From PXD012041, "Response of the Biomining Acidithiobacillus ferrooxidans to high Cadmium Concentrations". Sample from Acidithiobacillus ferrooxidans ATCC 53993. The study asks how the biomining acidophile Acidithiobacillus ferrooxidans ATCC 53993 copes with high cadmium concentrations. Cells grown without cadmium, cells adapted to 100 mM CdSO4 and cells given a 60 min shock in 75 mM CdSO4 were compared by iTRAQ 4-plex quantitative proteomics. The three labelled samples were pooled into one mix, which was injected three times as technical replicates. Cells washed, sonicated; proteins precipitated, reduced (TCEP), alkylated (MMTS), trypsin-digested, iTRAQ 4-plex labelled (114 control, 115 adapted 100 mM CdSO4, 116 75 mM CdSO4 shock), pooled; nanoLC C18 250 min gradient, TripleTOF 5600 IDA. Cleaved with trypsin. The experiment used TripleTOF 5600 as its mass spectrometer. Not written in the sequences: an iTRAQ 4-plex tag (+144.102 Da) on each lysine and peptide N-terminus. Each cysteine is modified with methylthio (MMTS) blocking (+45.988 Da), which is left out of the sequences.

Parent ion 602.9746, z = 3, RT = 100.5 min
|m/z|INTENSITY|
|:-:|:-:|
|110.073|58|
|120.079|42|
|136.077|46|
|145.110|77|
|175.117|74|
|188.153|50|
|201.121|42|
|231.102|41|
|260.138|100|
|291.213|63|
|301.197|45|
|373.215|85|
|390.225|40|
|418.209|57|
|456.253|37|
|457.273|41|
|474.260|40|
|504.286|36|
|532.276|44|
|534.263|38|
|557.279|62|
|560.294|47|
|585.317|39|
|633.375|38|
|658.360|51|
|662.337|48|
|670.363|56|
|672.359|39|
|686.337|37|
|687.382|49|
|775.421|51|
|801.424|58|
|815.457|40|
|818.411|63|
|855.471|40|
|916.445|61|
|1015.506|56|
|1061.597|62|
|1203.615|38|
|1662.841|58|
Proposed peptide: DLTETAVDMIRNER
Est. probability: 90%
Mods: only the fixed ones | Formula: C71[13C]3H127N22[15N]O27S | Calculated monoisotopic mass: 1805.9063 Da | Explained intensity: 35% | Bond coverage: 7 of 13 | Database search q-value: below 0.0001 | Protein's organism: Acidithiobacillus ferrooxidans
Assignments:
m/z 175.117: y(1)
m/z 418.209: y(3)
m/z 687.382: y(5)
m/z 818.411: y(6)
m/z 260.138: b(1)
m/z 373.215: b(2)
m/z 474.260: b(3)
m/z 557.279: y(4)-NH3
m/z 670.363: y(5)-NH3
m/z 1015.506: y(8)-NH3
m/z 456.253: b(3)-H2O
m/z 686.337: b(5)-H2O